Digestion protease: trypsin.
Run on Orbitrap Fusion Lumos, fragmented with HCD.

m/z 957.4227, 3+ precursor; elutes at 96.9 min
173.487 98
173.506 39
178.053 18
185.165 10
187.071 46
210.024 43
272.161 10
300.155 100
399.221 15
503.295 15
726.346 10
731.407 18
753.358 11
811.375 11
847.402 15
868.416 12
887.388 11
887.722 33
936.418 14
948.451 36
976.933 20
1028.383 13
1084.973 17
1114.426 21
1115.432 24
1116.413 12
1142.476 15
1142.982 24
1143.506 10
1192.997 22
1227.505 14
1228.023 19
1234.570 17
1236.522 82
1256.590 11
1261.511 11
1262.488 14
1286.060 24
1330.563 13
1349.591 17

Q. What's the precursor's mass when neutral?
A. (m/z − 1.00728) × 3 = 2869.246 Da.

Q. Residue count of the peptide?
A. 27 residues.

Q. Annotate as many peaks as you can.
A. 503.295 = y(4) | 731.407 = y(6) +LD | 1234.570 = y(11) | 1349.591 = y(12) +N[Deamidated] | 811.375 = y(15)^2 +GSK | 976.933 = y(18)^2 +MEA | 1084.973 = y(20)^2 +SE | 1142.476 = y(21)^2 +D | 1192.997 = y(22)^2 +T | 1236.522 = y(23)^2 +S | 1286.060 = y(24)^2 +V | 187.071 = b(2) +DA | 300.155 = b(3) +L | 399.221 = b(4) +V | 1228.023 = b(24)^2 | 1227.505 = y(23)-H2O^2 | 272.161 = a(3) | 1142.982 = y(21)^2 M+1

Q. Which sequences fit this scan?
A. DALVSTDSEMEAGSKN[Deamidated]SGEDDLDSLQR (almost certain, 98%)

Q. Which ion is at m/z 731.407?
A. At m/z 731.407 the ion is y(6), which denotes the last 6 residues (LDSLQR), charge 1+.

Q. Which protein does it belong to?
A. Rho GTPase-activating protein 25 (Arhgap25, Q8BYW1), residues 530 to 556.